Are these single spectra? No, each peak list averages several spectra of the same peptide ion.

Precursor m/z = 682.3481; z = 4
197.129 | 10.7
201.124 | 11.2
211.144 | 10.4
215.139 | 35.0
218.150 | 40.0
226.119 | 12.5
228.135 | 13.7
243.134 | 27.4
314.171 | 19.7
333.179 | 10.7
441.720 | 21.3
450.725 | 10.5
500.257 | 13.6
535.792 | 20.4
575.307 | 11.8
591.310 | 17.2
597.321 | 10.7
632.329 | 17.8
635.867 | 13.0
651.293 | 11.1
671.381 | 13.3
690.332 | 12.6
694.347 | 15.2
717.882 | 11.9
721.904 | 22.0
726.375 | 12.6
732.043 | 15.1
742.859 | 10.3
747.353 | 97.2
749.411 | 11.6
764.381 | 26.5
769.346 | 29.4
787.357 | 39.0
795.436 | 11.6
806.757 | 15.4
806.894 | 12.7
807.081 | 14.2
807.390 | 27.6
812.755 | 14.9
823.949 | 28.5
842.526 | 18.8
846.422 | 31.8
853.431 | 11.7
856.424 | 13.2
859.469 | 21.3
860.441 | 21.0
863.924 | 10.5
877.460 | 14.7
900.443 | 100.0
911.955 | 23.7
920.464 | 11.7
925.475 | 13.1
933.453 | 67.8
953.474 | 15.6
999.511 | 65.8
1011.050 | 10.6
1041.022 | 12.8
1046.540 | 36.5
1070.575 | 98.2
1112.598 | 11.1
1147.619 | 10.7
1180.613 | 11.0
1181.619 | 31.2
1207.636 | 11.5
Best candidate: [+58.0055]-AIELLGTMQGGYNIHPLIDALDDAK
Confidence: 0.99
Chemical formula: C120H192N30O40S
Monoisotopic mass: 2725.3633 Da
Protein match: Aconitate hydratase B (acnB, P36683)
Protein's organism: Escherichia coli
Peak identities:
201.12 y2-NH3
215.14 a2
218.15 y2
243.13 b2
333.18 y3
535.79 y10(2+)
632.33 y6
717.88 y13(2+)
747.35 y7
856.42 y16(2+)
860.44 y8
911.96 y17-NH3(2+)
920.46 y17(2+)
925.48 b17-NH3(2+)
1070.58 y10
1207.64 y11

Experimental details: Sample: Escherichia coli. For these spectra the fragmentation method was HCD.